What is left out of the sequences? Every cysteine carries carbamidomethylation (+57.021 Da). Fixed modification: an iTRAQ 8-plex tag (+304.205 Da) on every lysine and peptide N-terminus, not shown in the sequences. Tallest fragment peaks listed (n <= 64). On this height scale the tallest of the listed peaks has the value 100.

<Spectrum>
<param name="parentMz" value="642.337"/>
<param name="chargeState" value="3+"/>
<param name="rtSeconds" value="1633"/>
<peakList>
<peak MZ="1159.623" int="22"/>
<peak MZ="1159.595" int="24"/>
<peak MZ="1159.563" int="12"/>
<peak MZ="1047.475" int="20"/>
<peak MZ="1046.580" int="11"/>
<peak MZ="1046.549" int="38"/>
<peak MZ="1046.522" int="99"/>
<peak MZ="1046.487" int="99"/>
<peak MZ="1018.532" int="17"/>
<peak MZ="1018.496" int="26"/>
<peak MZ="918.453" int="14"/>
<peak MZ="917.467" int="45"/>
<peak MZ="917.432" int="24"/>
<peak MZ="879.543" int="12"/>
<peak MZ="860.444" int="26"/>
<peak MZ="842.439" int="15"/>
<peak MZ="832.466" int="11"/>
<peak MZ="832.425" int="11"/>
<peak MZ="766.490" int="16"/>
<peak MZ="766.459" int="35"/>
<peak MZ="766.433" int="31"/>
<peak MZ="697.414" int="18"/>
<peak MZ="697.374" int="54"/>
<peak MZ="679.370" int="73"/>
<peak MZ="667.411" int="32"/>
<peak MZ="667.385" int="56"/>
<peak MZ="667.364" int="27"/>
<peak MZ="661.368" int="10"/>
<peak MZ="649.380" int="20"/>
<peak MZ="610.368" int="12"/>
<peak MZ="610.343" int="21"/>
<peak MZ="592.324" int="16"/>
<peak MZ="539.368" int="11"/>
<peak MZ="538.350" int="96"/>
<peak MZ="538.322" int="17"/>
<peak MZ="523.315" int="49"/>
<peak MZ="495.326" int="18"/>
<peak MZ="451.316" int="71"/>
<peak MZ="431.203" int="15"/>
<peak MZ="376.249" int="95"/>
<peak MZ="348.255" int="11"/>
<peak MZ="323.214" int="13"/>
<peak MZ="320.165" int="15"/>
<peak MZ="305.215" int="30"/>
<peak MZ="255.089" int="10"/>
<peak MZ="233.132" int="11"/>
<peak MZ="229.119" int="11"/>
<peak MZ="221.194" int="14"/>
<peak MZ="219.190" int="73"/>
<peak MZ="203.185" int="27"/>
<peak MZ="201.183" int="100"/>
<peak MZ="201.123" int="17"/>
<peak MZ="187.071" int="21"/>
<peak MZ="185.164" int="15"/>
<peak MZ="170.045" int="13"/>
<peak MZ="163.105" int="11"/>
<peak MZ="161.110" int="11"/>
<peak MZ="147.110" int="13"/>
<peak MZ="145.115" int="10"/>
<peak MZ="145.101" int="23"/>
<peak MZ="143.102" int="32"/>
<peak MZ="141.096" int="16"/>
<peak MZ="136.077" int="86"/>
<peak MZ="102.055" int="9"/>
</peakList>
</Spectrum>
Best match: AFSSYGEIVESK
ID confidence: 99%
Theoretical neutral mass: 1924.0403 Da | Backbone bonds with an ion: 11 of 11 | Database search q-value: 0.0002 | Protein: RRM domain-containing protein (Ahy_A07g035558, A0A445CE24) | Protein's organism: Arachis hypogaea | Order not fixed by the main ion series: none
Labelled peaks:
1046.522 → b7+
538.350 → y2+
376.249 → b1+
136.077 → immonium Y
679.370 → b4-H2O+
451.316 → y1+
667.385 → y3+
697.374 → b4+
523.315 → b2+
917.467 → b6+
766.459 → y4+
305.215 → tag ion
860.444 → b5+
1159.595 → b8+
187.071 → int GE
610.343 → b3+
649.380 → y3-H2O+
495.326 → a2+
201.123 → int VE-CO
842.439 → b5-H2O+
879.543 → y5+
348.255 → a1+
229.119 → int VE
102.055 → immonium E

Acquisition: Species: Arachis hypogaea. Proteolytic enzyme: trypsin. Recorded on TripleTOF 5600.